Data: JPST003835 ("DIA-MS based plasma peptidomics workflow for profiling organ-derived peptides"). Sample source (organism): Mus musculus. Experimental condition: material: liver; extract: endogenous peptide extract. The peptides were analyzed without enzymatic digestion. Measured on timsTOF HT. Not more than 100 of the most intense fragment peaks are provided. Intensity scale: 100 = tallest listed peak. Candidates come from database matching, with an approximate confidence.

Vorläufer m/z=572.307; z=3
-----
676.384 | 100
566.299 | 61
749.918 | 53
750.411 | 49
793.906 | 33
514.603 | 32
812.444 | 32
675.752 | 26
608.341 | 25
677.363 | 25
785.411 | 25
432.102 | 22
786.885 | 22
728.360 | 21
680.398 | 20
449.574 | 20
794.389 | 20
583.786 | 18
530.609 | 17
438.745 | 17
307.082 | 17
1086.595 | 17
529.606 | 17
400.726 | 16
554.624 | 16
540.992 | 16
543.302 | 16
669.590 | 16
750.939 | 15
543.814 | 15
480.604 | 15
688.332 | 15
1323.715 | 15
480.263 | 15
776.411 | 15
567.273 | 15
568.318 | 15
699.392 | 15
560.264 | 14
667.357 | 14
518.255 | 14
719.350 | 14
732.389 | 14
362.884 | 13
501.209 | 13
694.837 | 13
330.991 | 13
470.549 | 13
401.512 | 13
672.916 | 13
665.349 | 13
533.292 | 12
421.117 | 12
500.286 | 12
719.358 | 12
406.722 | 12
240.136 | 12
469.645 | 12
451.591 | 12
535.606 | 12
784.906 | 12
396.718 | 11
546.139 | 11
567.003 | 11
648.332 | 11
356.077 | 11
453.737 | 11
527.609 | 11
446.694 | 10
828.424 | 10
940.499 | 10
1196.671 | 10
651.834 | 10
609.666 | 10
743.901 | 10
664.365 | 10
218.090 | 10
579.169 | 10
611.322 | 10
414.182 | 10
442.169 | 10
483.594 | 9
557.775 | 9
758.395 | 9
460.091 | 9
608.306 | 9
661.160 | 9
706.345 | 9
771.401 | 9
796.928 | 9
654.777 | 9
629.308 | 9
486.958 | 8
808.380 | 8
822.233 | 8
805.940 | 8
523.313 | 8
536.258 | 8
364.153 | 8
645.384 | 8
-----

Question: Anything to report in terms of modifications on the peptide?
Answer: No, there is none to report.

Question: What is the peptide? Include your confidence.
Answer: SEFHKKFMEKYIK (very strong, 99%)

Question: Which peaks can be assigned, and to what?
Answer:
y5: 680.40
y8: 1086.60
y8 2+: 543.81
y10 2+: 676.38
y11 2+: 749.92
b3: 364.15
b4: 501.21
b5: 629.31
b8 2+: 518.26
b11 2+: 728.36
b12 2+: 784.91
y7-H2O: 940.50
y9-H2O: 1196.67
b11-H2O 2+: 719.35
parent-H2O 3+: 566.30
internal-EFH: 414.18
internal-KFME: 536.26

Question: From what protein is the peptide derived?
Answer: Spliceosome-associated protein CWC15 homolog (Cwc15, Q9JHS9), residues 217 to 229.

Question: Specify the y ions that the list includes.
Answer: y5, y8, y10 and y11.

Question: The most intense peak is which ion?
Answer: What appears at m/z 676.384 is y10 2+, namely the last 10 residues (HKKFMEKYIK), charge 2+.